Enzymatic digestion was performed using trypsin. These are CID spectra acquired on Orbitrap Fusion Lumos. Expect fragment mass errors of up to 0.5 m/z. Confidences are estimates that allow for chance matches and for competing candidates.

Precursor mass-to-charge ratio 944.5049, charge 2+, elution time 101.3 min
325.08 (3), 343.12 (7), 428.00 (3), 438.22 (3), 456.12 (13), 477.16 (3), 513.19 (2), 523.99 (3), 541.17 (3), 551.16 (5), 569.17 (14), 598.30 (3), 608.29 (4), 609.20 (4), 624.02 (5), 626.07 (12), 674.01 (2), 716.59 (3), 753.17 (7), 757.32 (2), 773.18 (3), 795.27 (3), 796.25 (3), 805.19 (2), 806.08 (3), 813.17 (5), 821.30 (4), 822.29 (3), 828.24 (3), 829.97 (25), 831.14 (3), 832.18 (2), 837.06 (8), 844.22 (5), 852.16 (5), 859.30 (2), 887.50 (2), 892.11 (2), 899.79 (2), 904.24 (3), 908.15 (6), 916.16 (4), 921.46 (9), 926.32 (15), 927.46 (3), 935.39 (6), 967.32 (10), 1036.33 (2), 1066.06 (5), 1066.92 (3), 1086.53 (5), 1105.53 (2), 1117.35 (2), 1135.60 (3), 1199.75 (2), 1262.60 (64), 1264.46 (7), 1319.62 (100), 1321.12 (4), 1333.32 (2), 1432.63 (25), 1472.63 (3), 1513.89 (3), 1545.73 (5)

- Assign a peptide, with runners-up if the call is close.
  ITQIIGPVVDVEFGSDAK
Conf.: 99%
Other candidates: none

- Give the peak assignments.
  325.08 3 b3-18
343.12 7 b3
428.00 3 a4
438.22 3 b4-18
456.12 13 b4
477.16 3 y5
513.19 2 unassigned
523.99 3 unassigned
541.17 3 a5
551.16 5 b5-18
569.17 14 b5
598.30 3 a6
608.29 4 b6-18
609.20 4 b6-17
624.02 5 y6
626.07 12 b6
674.01 2 unassigned
716.59 3 unassigned
753.17 7 y7
757.32 2 unassigned
773.18 3 unassigned
795.27 3 unassigned
796.25 3 unassigned
805.19 2 b8-17
806.08 3 unassigned
813.17 5 unassigned
821.30 4 unassigned
822.29 3 unassigned
828.24 3 unassigned
829.97 25 unassigned
831.14 3 unassigned
832.18 2 unassigned
837.06 8 y16(2+)
844.22 5 unassigned
852.16 5 y8
859.30 2 unassigned
887.50 2 unassigned
892.11 2 unassigned
899.79 2 unassigned
904.24 3 unassigned
908.15 6 unassigned
916.16 4 unassigned
921.46 9 b9
926.32 15 unassigned
927.46 3 unassigned
935.39 6 prec-18(2+)
967.32 10 y9
1036.33 2 b10
1066.06 5 unassigned
1066.92 3 unassigned
1086.53 5 unassigned
1105.53 2 unassigned
1117.35 2 unassigned
1135.60 3 b11
1199.75 2 unassigned
1262.60 64 y12
1264.46 7 b12
1319.62 100 y13
1321.12 4 unassigned
1333.32 2 unassigned
1432.63 25 y14
1472.63 3 unassigned
1513.89 3 unassigned
1545.73 5 y15

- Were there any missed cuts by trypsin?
  None.

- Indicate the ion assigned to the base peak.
  The ion y13 gives the peak at m/z 1319.62; it corresponds to the last 13 residues (GPVVDVEFGSDAK), charge 1+.

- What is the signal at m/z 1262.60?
  The peak at m/z 1262.60 is the ion y12, which here means the last 12 residues (PVVDVEFGSDAK), charge 1+.